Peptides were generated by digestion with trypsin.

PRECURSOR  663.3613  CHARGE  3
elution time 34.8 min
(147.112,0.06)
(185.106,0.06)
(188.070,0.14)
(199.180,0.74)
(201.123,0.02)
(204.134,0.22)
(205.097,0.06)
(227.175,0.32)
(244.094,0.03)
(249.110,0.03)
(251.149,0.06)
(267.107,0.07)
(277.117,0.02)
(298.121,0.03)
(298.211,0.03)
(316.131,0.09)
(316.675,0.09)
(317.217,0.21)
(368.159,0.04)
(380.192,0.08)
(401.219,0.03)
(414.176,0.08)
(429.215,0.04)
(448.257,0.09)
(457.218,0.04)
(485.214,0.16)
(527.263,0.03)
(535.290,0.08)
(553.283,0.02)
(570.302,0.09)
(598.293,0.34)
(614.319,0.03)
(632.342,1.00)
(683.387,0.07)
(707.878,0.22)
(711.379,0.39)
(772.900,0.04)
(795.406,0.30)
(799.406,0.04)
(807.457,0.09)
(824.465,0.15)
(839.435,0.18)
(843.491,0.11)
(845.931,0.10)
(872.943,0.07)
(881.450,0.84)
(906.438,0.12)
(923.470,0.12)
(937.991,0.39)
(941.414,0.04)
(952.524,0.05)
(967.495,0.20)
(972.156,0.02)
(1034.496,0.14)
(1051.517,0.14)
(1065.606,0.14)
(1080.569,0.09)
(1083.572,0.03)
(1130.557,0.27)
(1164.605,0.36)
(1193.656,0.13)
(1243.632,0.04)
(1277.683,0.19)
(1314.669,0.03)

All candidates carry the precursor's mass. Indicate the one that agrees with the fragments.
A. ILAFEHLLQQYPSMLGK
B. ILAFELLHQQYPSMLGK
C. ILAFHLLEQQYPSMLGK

Answer: A
Matched b and y ions per candidate: 22 for A, 18 for B and 17 for C.

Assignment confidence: 0.99
Marked peaks: 147.11 is y1 | 204.13 is y2 | 317.22 is y3 | 448.26 is y4 | 535.29 is y5 | 632.34 is y6 | 316.68 is y6^2+ | 795.41 is y7 | 923.47 is y8 | 1051.52 is y9 | 1164.61 is y10 | 1277.68 is y11 | 707.88 is y12^2+ | 845.93 is y14^2+ | 881.45 is y15^2+ | 937.99 is y16^2+ | 227.18 is b2 | 298.21 is b3 | 711.38 is b6 | 824.47 is b7 | 1065.61 is b9 | 1193.66 is b10 | 906.44 is y8-NH3 | 1034.50 is y9-NH3 | 872.94 is y15-NH3^2+ | 199.18 is a2 | 683.39 is a6 | 251.15 is int HL | 267.11 is int EH | 277.12 is int FE | 298.12 is int PSM-H2O | 316.13 is int PSM | 380.19 is int EHL | 414.18 is int FEH | 429.22 is int PSML | 485.21 is int AFEH | 527.26 is int FEHL